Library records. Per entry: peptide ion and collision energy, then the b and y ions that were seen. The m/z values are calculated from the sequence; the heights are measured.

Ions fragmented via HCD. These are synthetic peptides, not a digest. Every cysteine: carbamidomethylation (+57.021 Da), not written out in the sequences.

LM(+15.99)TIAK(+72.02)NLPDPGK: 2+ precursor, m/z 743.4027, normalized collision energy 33
147.113	21	y(1)
204.134	16	y(2)
261.127	32	b(2)
301.187	100	y(3)
362.174	26	b(3)
416.214	5	y(4)
475.258	2	b(4)
513.267	48	y(5)
626.351	10	y(6)
686.861	2	y(12)++
740.394	14	y(7)
940.510	19	y(8)
973.539	4	b(8)
1011.547	44	y(9)
1124.631	14	y(10)
1225.679	32	y(11)

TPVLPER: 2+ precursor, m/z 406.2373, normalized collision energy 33
175.119	24	y(1)
199.108	1	b(2)
298.176	21	b(3)
304.162	2	y(2)
401.214	100	y(3)
411.260	7	b(4)

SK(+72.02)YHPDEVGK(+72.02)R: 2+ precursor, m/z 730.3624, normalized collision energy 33
175.119	7	y(1)
288.155	23	b(2)
375.235	1	y(2)
432.257	3	y(3)
436.727	4	y(7)++
451.219	14	b(3)
505.257	15	y(8)++
531.325	6	y(4)
543.249	1	b(9)++
586.788	4	y(9)++
588.278	15	b(4)
660.367	14	y(5)
685.330	1	b(5)
686.846	3	y(10)++
775.394	6	y(6)
800.357	2	b(6)
872.447	100	y(7)
929.400	1	b(7)
1009.506	18	y(8)
1028.468	2	b(8)
1085.490	1	b(9)
1172.569	13	y(9)
1285.606	1	b(10)

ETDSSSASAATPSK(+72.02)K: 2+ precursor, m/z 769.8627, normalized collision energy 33
147.113	26	y(1)
231.098	8	b(2)
347.229	62	y(2)
434.261	35	y(3)
531.314	100	y(4)
632.361	24	y(5)
703.398	19	y(6)
774.436	14	y(7)
861.468	37	y(8)
932.505	27	y(9)
1019.537	30	y(10)
1106.569	17	y(11)
1193.601	10	y(12)
1308.628	12	y(13)

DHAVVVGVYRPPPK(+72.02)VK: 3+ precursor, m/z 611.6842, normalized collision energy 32
147.113	28	y(1)
212.103	4	b(4)++
246.181	7	y(2)
253.093	100	b(2)
324.130	40	b(3)
369.231	8	y(6)++
423.199	17	b(4)
446.297	1	y(3)
522.267	9	b(5)
528.814	4	y(8)++
543.350	4	y(4)
548.799	4	b(10)++
578.348	4	y(9)++
597.325	3	b(11)++
606.859	14	y(10)++
640.403	3	y(5)
656.393	17	y(11)++
678.357	3	b(7)
694.378	2	b(13)++
705.927	22	y(12)++
737.456	19	y(6)
755.461	35	y(13)++
777.425	1	b(8)
790.980	50	y(14)++
893.557	1	y(7)
1056.620	7	y(8)
1096.590	4	b(10)
1155.688	3	y(9)
1212.710	8	y(10)
1311.778	7	y(11)

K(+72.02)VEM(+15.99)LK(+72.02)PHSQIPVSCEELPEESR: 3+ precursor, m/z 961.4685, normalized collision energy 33
175.119	16	y(1)
262.151	22	y(2)
300.192	45	b(2)
391.194	12	y(3)
429.234	29	b(3)
520.236	4	y(4)
562.294	4	b(8)++
576.270	14	b(4)
617.289	100	y(5)
669.840	19	b(10)++
689.354	12	b(5)
726.382	10	b(11)++
730.373	35	y(6)
859.416	33	y(7)
889.470	17	b(6)
988.458	29	y(8)
1123.582	11	b(8)
1182.085	14	b(19)++
1210.614	4	b(9)
1338.672	12	b(10)
1451.756	24	b(11)
1672.785	4	y(14)

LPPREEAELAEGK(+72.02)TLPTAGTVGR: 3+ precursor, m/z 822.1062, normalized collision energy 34
175.119	22	y(1)
211.144	5	b(2)
232.140	4	y(2)
331.209	2	y(3)
379.711	11	y(8)++
461.735	8	b(8)++
489.278	7	y(5)
518.277	3	b(9)++
560.315	9	y(6)
661.363	8	y(7)
715.386	3	y(14)++
722.383	3	b(6)
758.416	100	y(8)
797.410	2	b(14)++
871.500	19	y(9)
922.463	14	b(8)
972.547	30	y(10)
1035.547	7	b(9)
1106.584	15	b(10)
1127.587	5	y(21)++
1172.663	3	y(11)
1229.685	8	y(12)
1235.627	17	b(11)
1292.648	9	b(12)